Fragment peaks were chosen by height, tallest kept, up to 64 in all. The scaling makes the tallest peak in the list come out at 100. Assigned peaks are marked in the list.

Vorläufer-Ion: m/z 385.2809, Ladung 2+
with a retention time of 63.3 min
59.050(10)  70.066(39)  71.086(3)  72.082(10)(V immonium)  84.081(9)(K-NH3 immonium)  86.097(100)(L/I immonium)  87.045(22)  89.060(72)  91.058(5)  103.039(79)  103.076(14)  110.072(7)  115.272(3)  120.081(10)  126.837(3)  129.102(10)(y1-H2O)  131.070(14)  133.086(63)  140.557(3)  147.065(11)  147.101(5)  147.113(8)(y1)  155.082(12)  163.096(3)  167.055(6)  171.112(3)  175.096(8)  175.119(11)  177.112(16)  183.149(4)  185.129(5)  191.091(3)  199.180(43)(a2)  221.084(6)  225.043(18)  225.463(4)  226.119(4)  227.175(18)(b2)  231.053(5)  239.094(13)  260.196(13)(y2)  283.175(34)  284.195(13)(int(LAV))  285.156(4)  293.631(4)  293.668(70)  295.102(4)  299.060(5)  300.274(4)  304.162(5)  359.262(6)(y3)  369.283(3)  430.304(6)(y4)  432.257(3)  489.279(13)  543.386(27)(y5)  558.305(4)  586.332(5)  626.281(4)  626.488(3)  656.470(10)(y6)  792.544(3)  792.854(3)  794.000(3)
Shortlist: {"LLLAVLK": "confident"}
Modified residues: none; Formula: C38H72N8O8; Calculated monoisotopic mass: 768.5473 Da; Share of listed intensity explained: 29%; Bonds covered: 6 of 6; Measured neutral mass: 768.547 Da; Order not fixed by the main ion series: none

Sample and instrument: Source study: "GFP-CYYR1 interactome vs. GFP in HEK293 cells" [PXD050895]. Sample from Homo sapiens. Protease used: trypsin. Peptides were fragmented with HCD and the spectra were recorded on Q Exactive HF-X.